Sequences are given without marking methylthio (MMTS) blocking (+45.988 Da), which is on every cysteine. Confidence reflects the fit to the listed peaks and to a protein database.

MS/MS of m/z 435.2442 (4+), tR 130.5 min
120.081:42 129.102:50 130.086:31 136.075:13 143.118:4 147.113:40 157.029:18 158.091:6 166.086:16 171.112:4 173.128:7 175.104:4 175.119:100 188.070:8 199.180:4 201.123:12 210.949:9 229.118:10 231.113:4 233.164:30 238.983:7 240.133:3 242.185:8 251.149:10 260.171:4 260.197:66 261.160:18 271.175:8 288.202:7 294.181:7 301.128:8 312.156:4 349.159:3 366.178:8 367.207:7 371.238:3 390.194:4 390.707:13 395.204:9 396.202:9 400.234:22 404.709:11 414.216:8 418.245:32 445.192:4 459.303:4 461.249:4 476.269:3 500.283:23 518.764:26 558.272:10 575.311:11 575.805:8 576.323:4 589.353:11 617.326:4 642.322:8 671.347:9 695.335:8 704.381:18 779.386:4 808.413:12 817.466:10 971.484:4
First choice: LGSLHYIHLDLTDLK
Estimated probability: 0.98
Formula: C80H128N20O23 | Monoisotopic mass: 1736.9461 Da | Intensity explained: 38% | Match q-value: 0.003 | From protein: Probable oxidoreductase ENV9 (ENV9, Q08651) | Position in protein: 88-102 | Neutral mass: 1736.948 Da | Order taken from the database: L1-G2, S3-Y6, I7-H8, T12-D13
Identified fragments: y1-H2O at 129.102 | y1-NH3 at 130.086 | Imm-Y at 136.075 | a2 at 143.118 | y1 at 147.113 | b2 at 171.112 | b3-H2O at 240.133 | y2-H2O at 242.185 | y2 at 260.197 | internal HLD at 366.178 | internal GSLH at 395.204 | y7-H2O^2 at 400.234 | internal LHY at 414.216 | internal DLTD at 445.192 | b8^2 at 461.249 | y4 at 476.269 | b10^2 at 575.311 | y5 at 589.353 | b6 at 671.347 | y6 at 704.381 | y7 at 817.466

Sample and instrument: Taxon: Saccharomyces cerevisiae. Experimental condition: material: whole cell lysate, affinity pulldown eluate; medium: YPD; time: mid-exponential phase. The proteins were cleaved with trypsin. Mass spectrometer: Q Exactive.